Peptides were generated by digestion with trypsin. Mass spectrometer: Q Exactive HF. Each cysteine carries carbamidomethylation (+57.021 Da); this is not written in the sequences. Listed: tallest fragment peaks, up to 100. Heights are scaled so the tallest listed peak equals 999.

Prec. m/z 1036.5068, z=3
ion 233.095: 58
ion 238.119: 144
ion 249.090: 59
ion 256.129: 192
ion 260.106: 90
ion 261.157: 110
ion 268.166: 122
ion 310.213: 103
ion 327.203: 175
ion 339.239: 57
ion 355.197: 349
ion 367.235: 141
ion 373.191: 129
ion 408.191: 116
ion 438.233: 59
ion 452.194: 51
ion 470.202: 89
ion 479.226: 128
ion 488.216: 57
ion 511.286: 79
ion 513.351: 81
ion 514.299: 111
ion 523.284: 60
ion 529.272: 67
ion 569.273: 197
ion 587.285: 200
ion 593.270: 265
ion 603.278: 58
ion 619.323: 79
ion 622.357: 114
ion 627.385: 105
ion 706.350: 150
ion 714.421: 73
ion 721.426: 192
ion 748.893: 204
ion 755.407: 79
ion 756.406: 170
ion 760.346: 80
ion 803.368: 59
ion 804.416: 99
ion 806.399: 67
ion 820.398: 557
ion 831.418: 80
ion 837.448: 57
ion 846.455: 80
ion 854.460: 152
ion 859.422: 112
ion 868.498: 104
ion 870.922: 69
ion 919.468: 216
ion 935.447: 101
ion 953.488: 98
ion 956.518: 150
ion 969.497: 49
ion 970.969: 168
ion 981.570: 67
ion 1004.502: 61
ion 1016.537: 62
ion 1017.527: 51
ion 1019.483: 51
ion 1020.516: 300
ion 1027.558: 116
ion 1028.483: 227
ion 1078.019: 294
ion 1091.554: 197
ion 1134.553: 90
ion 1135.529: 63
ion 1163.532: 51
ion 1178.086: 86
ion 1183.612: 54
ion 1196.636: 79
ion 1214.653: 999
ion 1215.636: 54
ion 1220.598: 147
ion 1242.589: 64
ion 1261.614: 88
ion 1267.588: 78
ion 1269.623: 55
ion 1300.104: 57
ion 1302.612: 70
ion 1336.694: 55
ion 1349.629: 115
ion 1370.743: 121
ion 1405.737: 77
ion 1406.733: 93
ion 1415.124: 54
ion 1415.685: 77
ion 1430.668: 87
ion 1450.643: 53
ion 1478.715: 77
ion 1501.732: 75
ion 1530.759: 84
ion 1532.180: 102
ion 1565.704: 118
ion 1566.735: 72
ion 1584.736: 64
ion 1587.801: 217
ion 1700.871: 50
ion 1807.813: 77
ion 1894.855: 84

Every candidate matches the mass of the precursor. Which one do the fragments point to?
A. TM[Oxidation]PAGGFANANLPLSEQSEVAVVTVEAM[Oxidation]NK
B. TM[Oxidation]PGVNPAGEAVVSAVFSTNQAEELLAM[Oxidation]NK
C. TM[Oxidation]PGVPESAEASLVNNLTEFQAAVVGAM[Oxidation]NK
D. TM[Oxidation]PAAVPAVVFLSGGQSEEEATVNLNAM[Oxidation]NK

Candidate D.

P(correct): 99%
Fragment matches: 249.09 is b2, 261.16 is y2, 268.17 is internal AVP, 327.20 is internal VNL, 367.24 is internal VPAV, 408.19 is y3, 470.20 is b5-18, 479.23 is y4, 488.22 is b5, 514.30 is internal PAVVF, 523.28 is b6-64, 529.27 is y5-64, 569.27 is b6-18, 587.29 is b6, 593.27 is y5, 627.39 is internal PAVVFL, 706.35 is y6, 803.37 is y7-17, 820.40 is y7, 919.47 is y8, 956.52 is y9-64, 1020.52 is y9, 1027.56 is y10-64, 1078.02 is y20^2+, 1091.55 is y10, 1220.60 is y11, 1349.63 is y12, 1565.70 is y14, 1807.81 is y17, 1894.86 is y18